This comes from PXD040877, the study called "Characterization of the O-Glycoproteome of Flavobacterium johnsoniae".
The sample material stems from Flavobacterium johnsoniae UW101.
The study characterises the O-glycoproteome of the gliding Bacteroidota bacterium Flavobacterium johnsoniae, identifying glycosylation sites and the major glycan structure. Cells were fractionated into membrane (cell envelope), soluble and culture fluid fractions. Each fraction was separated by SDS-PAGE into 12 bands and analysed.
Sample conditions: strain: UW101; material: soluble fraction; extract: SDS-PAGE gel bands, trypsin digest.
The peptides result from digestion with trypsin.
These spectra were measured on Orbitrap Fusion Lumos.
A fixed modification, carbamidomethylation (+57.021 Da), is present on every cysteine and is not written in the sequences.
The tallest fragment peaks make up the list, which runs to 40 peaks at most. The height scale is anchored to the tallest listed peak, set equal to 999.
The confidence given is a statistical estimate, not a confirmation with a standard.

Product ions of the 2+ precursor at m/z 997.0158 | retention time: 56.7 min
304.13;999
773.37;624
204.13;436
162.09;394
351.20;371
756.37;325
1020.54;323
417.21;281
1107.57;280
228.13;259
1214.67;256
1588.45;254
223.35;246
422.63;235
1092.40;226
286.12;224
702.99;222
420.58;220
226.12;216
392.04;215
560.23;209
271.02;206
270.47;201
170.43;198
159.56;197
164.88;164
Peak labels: a1 (162.09) | y2 (204.13) | internal-NI (228.13) | b2-H2O (286.12) | b2 (304.13) | y3 (351.20) | b3 (417.21) | b6 (773.37) | y10 (1020.54) | y11 (1107.57)
Rank 1: (ac)-FNIENLLSAGVTNQVFGK
Confidence: 40%
Competing matches: none of these 60%
Measured neutral mass: 1992.017 Da